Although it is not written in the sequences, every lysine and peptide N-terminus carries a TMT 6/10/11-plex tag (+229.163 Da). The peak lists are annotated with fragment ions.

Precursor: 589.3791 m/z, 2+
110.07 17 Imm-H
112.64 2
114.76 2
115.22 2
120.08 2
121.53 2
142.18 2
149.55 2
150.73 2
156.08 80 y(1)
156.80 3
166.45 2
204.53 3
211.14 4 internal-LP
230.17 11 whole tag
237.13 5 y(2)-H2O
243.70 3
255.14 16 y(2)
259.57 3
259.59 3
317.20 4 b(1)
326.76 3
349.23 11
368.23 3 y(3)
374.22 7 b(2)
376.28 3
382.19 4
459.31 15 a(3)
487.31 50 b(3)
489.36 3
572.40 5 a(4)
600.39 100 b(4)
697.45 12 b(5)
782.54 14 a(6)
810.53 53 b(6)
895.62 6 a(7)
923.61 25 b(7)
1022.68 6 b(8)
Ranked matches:
- SGILPILVH	firm
Modified residues: only the fixed ones | Molecular formula: C53[13C]4H97N12[15N]O13 | Theoretical neutral mass: 1176.7433 Da | Precursor mass error: +0.3 ppm | Bond coverage: 8 of 8 | Protein: Importin subunit alpha (KPNA4, A0A8P0PM48) | Residues: 76-84 | Taxon: Canis lupus | Precursor neutral mass: 1176.744 Da | Peptide ends: one end was not made by the enzyme

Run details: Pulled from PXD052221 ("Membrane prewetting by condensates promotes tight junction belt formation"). The specimen is from Canis lupus familiaris. Time-resolved APEX2 proximity proteomics of ZO-1 in MDCK-II cells after a calcium switch, to follow how tight junction composition changes during belt assembly. Samples are compared with the calcium-depleted state (time zero) using TMT10plex labelling. Peptides were produced with trypsin as the protease. The spectra were recorded on Orbitrap Fusion Lumos.